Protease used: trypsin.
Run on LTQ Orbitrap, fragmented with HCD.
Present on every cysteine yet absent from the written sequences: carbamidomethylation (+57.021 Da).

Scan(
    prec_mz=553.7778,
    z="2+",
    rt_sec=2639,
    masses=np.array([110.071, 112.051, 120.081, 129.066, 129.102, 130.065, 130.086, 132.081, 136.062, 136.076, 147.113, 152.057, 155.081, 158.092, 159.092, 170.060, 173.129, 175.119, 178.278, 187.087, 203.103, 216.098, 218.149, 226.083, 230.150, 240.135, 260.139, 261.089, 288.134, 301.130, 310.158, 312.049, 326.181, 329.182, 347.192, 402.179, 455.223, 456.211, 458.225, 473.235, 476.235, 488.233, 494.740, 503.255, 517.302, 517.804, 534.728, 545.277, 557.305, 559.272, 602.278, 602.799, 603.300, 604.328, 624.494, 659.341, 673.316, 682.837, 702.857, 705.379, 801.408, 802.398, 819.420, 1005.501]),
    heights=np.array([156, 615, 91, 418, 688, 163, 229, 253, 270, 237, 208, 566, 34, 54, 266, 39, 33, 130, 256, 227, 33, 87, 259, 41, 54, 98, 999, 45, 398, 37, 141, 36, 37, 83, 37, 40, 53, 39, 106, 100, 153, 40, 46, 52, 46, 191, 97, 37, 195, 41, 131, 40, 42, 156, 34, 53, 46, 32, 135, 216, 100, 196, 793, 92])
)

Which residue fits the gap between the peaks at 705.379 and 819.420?
Subtraction gives 114.041, which matches the residue mass of asparagine (N) (114.043).

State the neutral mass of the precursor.
1105.541 Da, where the mass equals 2 times (m/z − 1.00728).

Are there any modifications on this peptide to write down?
No, nothing to report.

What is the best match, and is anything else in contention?
1. TWNTKEEAK (prob. 99%)

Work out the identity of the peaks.
m/z 260.14: a(2)
m/z 819.42: y(7)
m/z 129.10: y(1)-H2O
m/z 288.13: b(2)
m/z 159.09: immonium W
m/z 218.15: y(2)
m/z 130.09: y(1)-NH3
m/z 705.38: y(6)
m/z 147.11: y(1)
m/z 802.40: y(7)-NH3
m/z 604.33: y(5)
m/z 476.24: y(4)
m/z 458.23: y(4)-H2O
m/z 473.24: internal-NTKE
m/z 801.41: y(7)-H2O
m/z 1005.50: y(8)
m/z 216.10: internal-NT
m/z 329.18: y(3)-H2O
m/z 230.15: internal-TK
m/z 503.26: y(8) 2+
m/z 494.74: y(8)-NH3 2+
m/z 488.23: internal-TKEE
m/z 402.18: b(3)
m/z 301.13: internal-WN
m/z 347.19: y(3)

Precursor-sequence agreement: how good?
Calculation gives m/z 553.7775, hence an error of +0.6 ppm.

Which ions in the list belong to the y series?
y1, y2, y3, y4, y5, y6, y7 and y8.